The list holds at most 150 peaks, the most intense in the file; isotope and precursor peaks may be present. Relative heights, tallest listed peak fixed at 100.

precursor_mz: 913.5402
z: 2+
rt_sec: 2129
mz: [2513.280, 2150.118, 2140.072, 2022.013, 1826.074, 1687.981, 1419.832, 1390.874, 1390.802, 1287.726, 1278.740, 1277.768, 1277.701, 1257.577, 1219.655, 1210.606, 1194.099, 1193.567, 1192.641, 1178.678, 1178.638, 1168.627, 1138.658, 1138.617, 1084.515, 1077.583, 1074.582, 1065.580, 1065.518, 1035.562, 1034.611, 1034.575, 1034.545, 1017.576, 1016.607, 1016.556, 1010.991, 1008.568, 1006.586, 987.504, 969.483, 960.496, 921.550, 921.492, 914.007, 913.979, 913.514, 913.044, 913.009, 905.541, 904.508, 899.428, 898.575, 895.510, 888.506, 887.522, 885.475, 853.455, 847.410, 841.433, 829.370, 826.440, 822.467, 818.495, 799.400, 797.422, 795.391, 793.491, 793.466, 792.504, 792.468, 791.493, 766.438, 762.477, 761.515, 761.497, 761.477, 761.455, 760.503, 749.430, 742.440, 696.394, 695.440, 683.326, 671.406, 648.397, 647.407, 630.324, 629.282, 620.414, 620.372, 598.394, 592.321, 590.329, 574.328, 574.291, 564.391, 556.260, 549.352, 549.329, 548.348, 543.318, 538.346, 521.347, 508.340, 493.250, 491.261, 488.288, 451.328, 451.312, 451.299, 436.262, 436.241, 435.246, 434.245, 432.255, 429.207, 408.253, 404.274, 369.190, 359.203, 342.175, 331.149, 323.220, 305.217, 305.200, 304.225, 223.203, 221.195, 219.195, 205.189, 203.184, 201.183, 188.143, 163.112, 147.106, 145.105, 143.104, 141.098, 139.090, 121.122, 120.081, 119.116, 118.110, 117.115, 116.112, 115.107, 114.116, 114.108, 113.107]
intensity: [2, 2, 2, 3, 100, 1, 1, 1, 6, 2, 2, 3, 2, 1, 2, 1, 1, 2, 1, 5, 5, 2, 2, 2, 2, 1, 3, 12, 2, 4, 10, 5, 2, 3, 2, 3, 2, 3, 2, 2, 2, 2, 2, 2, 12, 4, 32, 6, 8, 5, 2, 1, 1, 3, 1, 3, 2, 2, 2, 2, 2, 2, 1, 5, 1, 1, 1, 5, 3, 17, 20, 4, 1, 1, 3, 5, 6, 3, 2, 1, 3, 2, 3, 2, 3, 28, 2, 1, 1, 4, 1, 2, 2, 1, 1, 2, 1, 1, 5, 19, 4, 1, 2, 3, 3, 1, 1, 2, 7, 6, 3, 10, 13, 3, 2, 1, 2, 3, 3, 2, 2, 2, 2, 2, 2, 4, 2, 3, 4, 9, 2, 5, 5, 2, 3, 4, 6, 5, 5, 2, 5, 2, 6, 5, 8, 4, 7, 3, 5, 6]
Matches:
#1 [iTRAQ8plex]-MLVIGSEPPFK[iTRAQ8plex] - 0.99
PTMs: an iTRAQ 8-plex tag on the N-terminus and an iTRAQ 8-plex tag on K11 | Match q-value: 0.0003 | Source protein: Elongation factor 1-gamma (Ahy_B02g058118, A0A445ADV8) | Organism: Arachis hypogaea | Precursor neutral mass: 1825.066 Da | Residues whose order the peaks leave open: none
Fragment assignments: y(1) +K[iTRAQ8plex] 451.312 | y(2) +F 598.394 | y(3) +P 695.440 | y(4) +P 792.504 | y(5) +E 921.550 | y(6) +S 1008.568 | y(7) +G 1065.580 | y(8) +I 1178.678 | y(10) +LV 1390.802 | b(2) +[iTRAQ8plex]-ML 549.329 | b(3) +V 648.397 | b(4) +I 761.497 | b(5) +G 818.495 | b(6) +S 905.541 | b(7) +E 1034.575 | y(5)-NH3 904.508 | b(6)-H2O 887.522 | b(7)-H2O 1016.556 | a(1) 408.253 | a(2) 521.347 | a(3) 620.414 | a(7) 1006.586 | precursor 1826.074 | reporter 113.107 | reporter 114.108 | reporter 114.116 | reporter 115.107 | reporter 116.112 | reporter 117.115 | reporter 118.110 | reporter 119.116 | reporter 121.122

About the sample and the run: The specimen is from Arachis hypogaea. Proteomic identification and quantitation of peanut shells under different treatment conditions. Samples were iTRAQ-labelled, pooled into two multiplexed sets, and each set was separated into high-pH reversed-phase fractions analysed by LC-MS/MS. Sample conditions: run type: fraction series; material: shell; extract: high-pH reversed-phase peptide fraction; itraq channels: mixed treatment conditions. Peptides were generated by digestion with trypsin. Source instrument: TripleTOF 5600.